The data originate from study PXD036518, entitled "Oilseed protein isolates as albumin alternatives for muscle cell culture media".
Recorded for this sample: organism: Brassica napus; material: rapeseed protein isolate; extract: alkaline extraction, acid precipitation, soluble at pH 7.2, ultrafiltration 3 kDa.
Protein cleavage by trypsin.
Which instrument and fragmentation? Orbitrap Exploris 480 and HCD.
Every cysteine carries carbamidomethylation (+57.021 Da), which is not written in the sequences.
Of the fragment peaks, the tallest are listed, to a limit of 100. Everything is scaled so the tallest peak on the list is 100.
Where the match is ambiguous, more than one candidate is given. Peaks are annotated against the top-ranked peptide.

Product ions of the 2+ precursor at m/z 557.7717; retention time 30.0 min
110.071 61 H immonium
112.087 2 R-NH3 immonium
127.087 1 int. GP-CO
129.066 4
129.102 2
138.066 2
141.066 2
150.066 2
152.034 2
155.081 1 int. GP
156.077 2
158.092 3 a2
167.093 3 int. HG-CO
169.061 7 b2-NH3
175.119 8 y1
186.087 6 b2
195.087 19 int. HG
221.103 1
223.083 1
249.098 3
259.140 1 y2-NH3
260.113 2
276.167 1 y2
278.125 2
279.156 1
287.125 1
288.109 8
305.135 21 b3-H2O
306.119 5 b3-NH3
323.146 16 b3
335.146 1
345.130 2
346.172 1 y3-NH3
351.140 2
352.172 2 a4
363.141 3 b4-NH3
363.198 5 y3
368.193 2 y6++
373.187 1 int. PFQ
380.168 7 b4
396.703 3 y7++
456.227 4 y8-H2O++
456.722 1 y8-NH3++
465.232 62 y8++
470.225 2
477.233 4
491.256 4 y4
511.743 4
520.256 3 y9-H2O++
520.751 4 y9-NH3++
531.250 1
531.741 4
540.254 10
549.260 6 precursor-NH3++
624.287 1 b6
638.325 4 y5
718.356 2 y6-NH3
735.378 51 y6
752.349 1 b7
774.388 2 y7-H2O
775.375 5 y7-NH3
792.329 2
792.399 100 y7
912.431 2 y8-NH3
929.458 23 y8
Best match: GQHGPFQSTR
Posterior probability: 99%
Alternative assignments: none found
PTMs: none | Calculated monoisotopic mass: 1113.5316 Da | Precursor error: -2.4 ppm | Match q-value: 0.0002